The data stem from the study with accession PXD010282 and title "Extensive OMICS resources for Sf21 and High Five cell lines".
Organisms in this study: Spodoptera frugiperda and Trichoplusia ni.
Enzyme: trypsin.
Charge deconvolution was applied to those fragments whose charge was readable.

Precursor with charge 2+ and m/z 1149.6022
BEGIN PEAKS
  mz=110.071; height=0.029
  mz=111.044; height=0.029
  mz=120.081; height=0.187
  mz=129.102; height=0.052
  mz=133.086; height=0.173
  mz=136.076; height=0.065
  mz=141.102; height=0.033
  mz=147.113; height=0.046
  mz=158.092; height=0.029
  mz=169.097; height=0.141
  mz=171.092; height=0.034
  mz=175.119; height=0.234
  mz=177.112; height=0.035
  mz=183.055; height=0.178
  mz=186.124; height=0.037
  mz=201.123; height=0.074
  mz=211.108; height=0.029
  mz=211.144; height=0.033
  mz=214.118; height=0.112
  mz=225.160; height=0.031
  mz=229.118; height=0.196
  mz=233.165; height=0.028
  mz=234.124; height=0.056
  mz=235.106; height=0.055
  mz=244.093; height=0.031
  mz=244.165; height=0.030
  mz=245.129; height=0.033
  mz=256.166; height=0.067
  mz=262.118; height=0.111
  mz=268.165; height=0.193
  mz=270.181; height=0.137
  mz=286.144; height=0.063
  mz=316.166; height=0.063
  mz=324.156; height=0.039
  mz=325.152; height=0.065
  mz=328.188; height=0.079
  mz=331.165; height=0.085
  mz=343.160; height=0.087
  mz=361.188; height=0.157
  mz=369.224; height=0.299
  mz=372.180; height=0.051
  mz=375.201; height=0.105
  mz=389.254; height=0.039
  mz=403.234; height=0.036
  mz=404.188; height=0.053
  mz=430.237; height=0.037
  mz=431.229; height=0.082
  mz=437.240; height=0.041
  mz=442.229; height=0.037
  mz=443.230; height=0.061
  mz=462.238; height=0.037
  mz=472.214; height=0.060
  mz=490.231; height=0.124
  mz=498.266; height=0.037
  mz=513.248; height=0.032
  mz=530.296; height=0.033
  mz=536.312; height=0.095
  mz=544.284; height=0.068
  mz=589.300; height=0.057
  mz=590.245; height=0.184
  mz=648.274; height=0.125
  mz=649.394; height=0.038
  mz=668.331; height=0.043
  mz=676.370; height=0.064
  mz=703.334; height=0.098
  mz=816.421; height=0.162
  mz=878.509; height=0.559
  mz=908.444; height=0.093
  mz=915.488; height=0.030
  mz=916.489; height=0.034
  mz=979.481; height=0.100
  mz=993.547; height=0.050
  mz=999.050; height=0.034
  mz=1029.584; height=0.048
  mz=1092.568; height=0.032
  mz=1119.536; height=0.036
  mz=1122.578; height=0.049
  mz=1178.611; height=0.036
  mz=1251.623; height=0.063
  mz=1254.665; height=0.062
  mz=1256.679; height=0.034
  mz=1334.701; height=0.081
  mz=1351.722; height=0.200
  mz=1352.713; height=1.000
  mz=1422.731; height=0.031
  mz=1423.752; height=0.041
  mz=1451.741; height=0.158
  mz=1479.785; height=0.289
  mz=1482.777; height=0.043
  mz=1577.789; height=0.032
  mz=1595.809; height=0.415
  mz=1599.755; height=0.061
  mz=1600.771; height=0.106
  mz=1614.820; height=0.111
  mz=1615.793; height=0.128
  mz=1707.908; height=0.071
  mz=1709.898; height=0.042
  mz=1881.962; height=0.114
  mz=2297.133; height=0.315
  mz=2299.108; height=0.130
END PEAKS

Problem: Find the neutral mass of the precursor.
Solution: The calculation (m/z − 1.00728) × 2 returns 2297.190 Da.

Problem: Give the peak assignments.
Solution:
y1 +R	175.119
y3 +PP	369.224
y4 +E	498.266
y8	878.509
y10 +ED	1122.578
y11 +E	1251.623
y13 +VT	1451.741
y17	1881.962
b3 +VGI	270.181
y1-NH3	158.092
y12-NH3++	668.331
b10-H2O	1029.584
a2	129.102
int PAV	268.165
int FPA	316.166
int EPP	324.156
int PAVY	431.229
int PAVYV	530.296
immonium F	120.081
immonium Y	136.076

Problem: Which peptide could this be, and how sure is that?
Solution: VGIFPAVYVTEEDPLAVEPPR
Match confidence: near certain, 99%

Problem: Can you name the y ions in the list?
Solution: y1, y3, y4, y8, y10, y11, y13 and y17.